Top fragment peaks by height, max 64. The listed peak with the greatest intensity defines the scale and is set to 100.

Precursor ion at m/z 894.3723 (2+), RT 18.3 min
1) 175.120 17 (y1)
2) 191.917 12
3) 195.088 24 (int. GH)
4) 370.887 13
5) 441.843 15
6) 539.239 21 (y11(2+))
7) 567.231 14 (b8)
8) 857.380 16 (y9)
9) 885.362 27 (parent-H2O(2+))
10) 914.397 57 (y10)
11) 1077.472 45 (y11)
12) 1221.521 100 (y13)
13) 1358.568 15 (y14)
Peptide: SGGGGGGHGSYGSGSSSGGYR [0.90]
Mods: none
Chemical formula: C70H102N26O30
Precursor error: +2.5 ppm
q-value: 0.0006
Protein: Keratin, type II cytoskeletal 1 (KRT1, P04264)
Residues: 568-588
Species: Homo sapiens
Measured neutral mass: 1786.730 Da
Specificity: one end was not made by the enzyme

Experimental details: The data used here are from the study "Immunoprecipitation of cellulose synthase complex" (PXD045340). Origin (species): Arabidopsis thaliana. Recorded for this sample: material: seedlings; genotype: expressing LTi6b-GFP; treatment: control bait LTi6b-GFP; time: 10 days old; extract: GFP-Trap immunoprecipitation, on-bead trypsin digest. Proteins were proteolysed with trypsin. Spectra from Q Exactive, fragmentation method HCD.